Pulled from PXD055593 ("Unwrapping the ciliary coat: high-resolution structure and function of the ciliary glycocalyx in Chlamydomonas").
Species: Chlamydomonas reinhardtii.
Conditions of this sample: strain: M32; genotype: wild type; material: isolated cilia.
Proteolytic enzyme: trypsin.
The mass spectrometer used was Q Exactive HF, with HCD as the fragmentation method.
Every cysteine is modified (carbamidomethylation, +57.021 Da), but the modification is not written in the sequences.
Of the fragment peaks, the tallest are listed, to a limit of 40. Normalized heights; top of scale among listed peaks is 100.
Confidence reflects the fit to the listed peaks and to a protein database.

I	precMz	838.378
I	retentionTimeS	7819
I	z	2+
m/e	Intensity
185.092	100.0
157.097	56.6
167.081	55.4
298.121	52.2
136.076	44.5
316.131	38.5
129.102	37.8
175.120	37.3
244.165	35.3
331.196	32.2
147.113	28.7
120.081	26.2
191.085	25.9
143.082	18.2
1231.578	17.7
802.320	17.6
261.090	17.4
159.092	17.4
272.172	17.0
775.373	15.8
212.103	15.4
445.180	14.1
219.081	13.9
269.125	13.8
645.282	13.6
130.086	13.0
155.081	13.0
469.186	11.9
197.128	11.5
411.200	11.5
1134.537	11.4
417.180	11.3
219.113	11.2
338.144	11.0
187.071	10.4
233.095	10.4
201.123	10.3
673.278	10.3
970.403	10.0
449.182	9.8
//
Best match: PSMEPGGGSMWEVSPK
Posterior probability: 0.90
Competing matches: none
PTMs: none
Molecular formula: C72H110N18O24S2
Explained intensity: 68%
Bond coverage: 7 of 15
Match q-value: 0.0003
Protein's organism: Chlamydomonas reinhardtii
Precursor neutral mass: 1674.741 Da
Cleavage: one end was not made by the enzyme
Identified fragments: 129.102 = y1-H2O+ | 130.086 = y1-NH3+ | 147.113 = y1+ | 155.081 = internal PG | 157.097 = a2+ | 159.092 = Imm-W | 167.081 = b2-H2O+ | 185.092 = b2+ | 191.085 = internal SM-CO | 212.103 = internal PGG | 219.081 = internal SM | 233.095 = internal ME-CO | 244.165 = y2+ | 261.090 = internal ME | 269.125 = internal PGGG | 298.121 = b3-H2O+ | 316.131 = b3+ | 331.196 = y3+ | 417.180 = a4+ | 445.180 = b4+ | 1134.537 = y11+ | 1231.578 = y12+